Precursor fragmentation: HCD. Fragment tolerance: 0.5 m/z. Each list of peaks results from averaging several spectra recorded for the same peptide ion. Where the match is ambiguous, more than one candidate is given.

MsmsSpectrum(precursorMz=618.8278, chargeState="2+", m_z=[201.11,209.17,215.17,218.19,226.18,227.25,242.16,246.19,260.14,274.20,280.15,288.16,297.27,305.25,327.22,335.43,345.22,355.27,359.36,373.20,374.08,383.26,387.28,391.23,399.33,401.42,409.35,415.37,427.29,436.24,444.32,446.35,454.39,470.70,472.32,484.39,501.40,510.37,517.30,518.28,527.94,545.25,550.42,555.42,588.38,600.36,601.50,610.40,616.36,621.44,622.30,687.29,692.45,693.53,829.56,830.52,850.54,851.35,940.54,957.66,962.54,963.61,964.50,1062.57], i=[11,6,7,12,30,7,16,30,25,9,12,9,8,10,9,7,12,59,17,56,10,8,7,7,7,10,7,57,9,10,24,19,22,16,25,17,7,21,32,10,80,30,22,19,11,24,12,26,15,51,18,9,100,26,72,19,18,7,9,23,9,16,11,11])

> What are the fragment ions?
y_2 at 274.20, y_3 at 387.28, y_4 at 550.42, y_5 at 621.44, y_6 at 692.45, y_7 at 829.56, y_7^2+ at 415.37, y_8 at 957.66, y_9^2+ at 527.94, b_3 at 280.15, b_5 at 545.25, b_6 at 616.36, b_7 at 687.29, b_8 at 850.54, b_9 at 963.61, b_10 at 1062.57, y_8-NH3 at 940.54, b_4-NH3 at 391.23, a_6 at 588.38, y_5 iso1 at 622.30, y_6 iso1 at 693.53, y_7 iso1 at 830.52, b_8 iso1 at 851.35, b_9 iso1 at 964.50

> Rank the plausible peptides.
Q[Gln->pyro-Glu]APQHAAYLVR (0.99)